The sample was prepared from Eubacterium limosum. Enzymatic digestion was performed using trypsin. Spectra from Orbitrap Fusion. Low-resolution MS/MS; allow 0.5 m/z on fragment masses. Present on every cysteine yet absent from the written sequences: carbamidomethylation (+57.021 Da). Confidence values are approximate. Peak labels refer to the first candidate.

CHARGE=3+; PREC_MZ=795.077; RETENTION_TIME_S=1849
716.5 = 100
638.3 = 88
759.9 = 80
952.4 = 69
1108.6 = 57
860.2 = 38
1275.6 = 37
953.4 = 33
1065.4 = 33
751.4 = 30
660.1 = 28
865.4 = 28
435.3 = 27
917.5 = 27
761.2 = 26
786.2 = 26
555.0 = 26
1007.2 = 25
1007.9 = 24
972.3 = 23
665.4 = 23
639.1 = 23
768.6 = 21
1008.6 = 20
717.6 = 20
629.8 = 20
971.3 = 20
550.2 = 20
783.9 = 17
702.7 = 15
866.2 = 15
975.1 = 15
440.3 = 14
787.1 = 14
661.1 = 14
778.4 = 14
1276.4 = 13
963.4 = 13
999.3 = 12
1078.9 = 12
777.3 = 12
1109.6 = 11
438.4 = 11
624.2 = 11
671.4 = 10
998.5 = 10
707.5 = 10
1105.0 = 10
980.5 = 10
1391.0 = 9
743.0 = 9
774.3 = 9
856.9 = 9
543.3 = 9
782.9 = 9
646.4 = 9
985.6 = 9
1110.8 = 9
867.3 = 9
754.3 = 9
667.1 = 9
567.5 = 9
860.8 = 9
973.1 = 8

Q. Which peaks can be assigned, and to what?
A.
435.3	y3 +PYR
550.2	y4 +D
665.4	y5 +D
865.4	y7 +AE
952.4	y8 +S
1065.4	y9 +I
1275.6	y11 +PL
638.3	y11^2
856.9	y15^2
985.6	y17^2 +EK
543.3	b5
671.4	b6 +K
980.5	b9 +PVL
1108.6	b10 +Q
555.0	b10^2
660.1	b12^2 +PL
716.5	b13^2 +I
759.9	b14^2 +S
860.2	b16^2 +AE
917.5	b17^2 +D
975.1	b18^2 +D
1105.0	b20^2 +PY
777.3	y6-17
707.5	b13-18^2
866.2	y7 isotope
953.4	y8 isotope
1109.6	b10 isotope
1276.4	y11 isotope

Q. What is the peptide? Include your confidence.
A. VENAEKPVLQPLISAEDDPYR (prob. 0.99)

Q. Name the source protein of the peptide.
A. Polyphosphate:AMP phosphotransferase (pap, A0ABT5ULC2), residues 234 to 254; the same sequence is also encoded elsewhere (other genes: 2).

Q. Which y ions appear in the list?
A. y3, y4, y5, y7, y8, y9, y11, y15 and y17.

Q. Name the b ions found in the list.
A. b5, b6, b9, b10, b12, b13, b14, b16, b17, b18 and b20.